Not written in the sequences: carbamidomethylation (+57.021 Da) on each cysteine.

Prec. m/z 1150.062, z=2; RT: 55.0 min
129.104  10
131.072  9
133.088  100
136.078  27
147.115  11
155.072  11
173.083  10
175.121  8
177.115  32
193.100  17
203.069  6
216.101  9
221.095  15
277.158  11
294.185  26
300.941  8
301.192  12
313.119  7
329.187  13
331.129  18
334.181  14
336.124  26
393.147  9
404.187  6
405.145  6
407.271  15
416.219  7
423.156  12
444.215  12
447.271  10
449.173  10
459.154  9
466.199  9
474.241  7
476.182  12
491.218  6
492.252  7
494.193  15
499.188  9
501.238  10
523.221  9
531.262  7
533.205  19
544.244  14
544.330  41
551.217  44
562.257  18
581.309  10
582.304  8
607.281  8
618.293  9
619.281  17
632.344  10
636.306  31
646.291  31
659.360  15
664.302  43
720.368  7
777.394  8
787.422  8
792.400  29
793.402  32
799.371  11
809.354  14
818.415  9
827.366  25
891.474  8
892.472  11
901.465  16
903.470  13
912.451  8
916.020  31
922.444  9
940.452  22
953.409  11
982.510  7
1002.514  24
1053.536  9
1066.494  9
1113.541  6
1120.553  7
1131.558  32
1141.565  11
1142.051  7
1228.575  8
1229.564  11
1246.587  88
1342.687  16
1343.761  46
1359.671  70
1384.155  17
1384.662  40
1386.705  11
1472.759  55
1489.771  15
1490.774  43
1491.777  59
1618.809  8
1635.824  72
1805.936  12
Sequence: GYDSAGIYLIDETNQDHLFK
Est. probability: 0.99
Modified residues: none
Calculated monoisotopic mass: 2298.0804 Da
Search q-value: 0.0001
Source protein: Glutamine--fructose-6-phosphate aminotransferase [isomerizing] (glmS, A0A5F0MH84)
Position in protein: 28-47
Neutral mass: 2298.109 Da
Stretches of unproven order: G1-Y2
Peaks accounted for: y1 = 147.12; y2 = 294.19; y3 = 407.27; y4 = 544.33; y5 = 659.36; y6 = 787.42; y7 = 901.47; y8 = 1002.51; y9 = 1131.56; y10 = 1246.59; y11 = 1359.67; y12 = 1472.76; y13 = 1635.82; y13 2+ = 818.42; y15 = 1805.94; y15 2+ = 903.47; y17 2+ = 982.51; b2 = 221.10; b3 = 336.12; b4 = 423.16; b5 = 494.19; b6 = 551.22; b7 = 664.30; b8 = 827.37; b9 = 940.45; b10 = 1053.54; y1-H2O = 129.10; y2-NH3 = 277.16; y9-H2O = 1113.54; y10-H2O = 1228.58; y10-NH3 = 1229.56; y13-NH3 = 1618.81; b4-H2O = 405.15; b5-H2O = 476.18; b6-H2O = 533.21; b7-H2O = 646.29; b8-H2O = 809.35; b9-H2O = 922.44; a2 = 193.10; a5 = 466.20; a6 = 523.22; a7 = 636.31; a8 = 799.37; int. DS = 203.07; int. TN = 216.10; int. SAGI = 329.19; int. DSAG = 331.13; int. GIY = 334.18; immonium Y = 136.08

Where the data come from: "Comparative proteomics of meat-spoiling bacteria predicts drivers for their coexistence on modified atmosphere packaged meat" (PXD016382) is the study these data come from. Sample details: material: bacterial cells; medium: meat simulation medium; time: exponential growth phase. The digest was prepared with trypsin. The measurements used Q Exactive HF-X as the mass spectrometer and HCD for fragmentation.